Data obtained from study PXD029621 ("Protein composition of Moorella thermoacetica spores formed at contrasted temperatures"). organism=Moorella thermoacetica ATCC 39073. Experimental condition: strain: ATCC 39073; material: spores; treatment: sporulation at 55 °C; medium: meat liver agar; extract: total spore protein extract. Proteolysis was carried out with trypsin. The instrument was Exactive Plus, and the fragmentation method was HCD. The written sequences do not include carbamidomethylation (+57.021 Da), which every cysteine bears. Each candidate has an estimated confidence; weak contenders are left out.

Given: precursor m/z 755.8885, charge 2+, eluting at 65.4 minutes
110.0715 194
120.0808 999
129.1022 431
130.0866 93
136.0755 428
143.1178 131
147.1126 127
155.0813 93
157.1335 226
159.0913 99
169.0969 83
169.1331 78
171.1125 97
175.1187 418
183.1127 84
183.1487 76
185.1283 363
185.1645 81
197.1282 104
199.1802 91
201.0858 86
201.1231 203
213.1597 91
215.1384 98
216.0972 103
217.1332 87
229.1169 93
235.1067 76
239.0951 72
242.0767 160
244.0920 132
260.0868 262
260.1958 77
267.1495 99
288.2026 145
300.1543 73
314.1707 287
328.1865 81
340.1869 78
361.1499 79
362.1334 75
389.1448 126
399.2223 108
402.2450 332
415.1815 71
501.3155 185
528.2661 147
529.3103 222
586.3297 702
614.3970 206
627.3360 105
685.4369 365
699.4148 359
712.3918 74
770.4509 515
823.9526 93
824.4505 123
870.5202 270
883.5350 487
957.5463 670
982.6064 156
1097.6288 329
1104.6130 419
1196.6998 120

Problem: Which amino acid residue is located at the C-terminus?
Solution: Arginine, R.

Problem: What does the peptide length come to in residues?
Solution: 15 residues in total.

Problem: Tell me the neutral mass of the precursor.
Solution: 1509.762 Da, which is the difference m/z − 1.00728 multiplied by 2.

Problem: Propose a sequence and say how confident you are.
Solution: DGSFFSNAALVGAVR (confidence 99%)

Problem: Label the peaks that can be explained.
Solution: Imm-F (120.0808) | y1 (175.1187) | b3-H2O (242.0767) | b3 (260.0868) | b4-H2O (389.1448) | y4 (402.2450) | y5 (501.3155) | y6 (614.3970) | y7 (685.4369) | y9 (870.5202) | y10 (957.5463) | y11 (1104.6130)